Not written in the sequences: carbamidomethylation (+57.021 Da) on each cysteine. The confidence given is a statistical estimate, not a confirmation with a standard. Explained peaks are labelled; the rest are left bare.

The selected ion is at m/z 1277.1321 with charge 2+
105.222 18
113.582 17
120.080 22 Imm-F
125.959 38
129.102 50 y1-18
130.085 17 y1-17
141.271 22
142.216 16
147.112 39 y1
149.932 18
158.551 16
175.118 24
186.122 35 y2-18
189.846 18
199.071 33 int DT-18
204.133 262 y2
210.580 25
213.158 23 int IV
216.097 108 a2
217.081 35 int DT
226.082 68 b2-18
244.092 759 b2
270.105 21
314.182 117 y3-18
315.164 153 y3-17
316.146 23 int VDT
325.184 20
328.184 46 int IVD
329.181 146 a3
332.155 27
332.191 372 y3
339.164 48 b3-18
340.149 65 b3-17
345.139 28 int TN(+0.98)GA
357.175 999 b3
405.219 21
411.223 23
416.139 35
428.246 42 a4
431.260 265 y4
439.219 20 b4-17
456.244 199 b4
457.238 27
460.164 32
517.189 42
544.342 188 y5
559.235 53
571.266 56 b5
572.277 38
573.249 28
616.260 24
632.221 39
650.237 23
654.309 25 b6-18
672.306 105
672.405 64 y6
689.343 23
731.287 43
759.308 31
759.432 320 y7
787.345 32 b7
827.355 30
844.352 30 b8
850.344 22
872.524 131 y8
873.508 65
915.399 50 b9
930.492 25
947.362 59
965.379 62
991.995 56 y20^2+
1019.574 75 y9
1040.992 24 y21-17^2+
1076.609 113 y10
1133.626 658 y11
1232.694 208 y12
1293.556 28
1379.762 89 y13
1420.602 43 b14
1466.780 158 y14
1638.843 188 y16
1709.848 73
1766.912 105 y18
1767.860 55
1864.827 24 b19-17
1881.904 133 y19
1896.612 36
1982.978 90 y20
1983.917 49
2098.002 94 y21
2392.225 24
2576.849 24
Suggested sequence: NEIVDTN(+0.98)GAGDSFVGGFLSQLVQGK [firm]
Elemental formula: C111H173N29O40; Theoretical neutral mass: 2552.2395 Da; Mass error: +4.0 ppm; Protein match: Adenosine kinase (AXG93_48s1130, A0A176VX86); Precursor neutral mass: 2552.250 Da; Order not fixed by the main ion series: N1-E2, G10-D11

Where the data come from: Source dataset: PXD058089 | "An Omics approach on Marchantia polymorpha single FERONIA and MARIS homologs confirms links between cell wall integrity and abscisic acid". Biological source: Marchantia polymorpha. Conditions of this sample: run type: fraction series; material: thallus with rhizoids; pooled conditions: Tak-1, Tak-2, Mpfer-1, Mpmri-1; extract: strong cation exchange fractionation; fraction: SCX fraction 5. For digestion, trypsin was used. How were the spectra acquired? On Q Exactive Plus, using HCD.